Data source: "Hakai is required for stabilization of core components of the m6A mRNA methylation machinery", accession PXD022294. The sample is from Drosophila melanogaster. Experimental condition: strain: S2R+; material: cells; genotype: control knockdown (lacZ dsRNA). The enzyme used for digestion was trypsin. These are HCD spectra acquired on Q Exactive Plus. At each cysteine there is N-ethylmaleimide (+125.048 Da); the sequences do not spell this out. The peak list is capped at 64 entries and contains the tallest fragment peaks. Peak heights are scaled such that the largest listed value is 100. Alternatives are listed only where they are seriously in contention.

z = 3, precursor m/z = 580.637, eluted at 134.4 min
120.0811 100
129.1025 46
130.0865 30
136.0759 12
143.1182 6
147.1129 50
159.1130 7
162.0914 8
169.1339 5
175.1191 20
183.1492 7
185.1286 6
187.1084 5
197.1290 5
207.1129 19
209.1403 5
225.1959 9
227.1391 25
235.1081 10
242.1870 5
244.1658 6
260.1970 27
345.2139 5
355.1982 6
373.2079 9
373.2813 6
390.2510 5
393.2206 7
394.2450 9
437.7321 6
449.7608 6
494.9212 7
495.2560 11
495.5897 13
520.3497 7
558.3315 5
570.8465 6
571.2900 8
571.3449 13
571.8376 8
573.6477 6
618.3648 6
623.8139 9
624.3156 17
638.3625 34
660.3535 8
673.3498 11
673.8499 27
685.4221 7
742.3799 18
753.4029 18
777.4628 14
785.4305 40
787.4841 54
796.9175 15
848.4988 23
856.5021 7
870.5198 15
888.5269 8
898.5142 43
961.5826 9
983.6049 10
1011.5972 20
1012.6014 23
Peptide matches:
1. FSSVDNELAGNALFKK	90%
Formula: C78H122N20O25; Calculated monoisotopic mass: 1738.8890 Da; From protein: Activated Cdc42 kinase-like (Ack-like, Q9I7F7); Position in protein: 1173-1188; Species: Drosophila melanogaster; Precursor neutral mass: 1738.889 Da; Stretches of unproven order: S3-V4, D5-E7, G10-K15
Peak identities:
m/z 147.1129: y1
m/z 777.4628: y7
m/z 848.4988: y8
m/z 961.5826: y9
m/z 660.3535: y12++
m/z 753.4029: y14++
m/z 796.9175: y15++
m/z 235.1081: b2
m/z 129.1025: y1-H2O
m/z 130.0865: y1-NH3
m/z 207.1129: a2
m/z 120.0811: Imm-F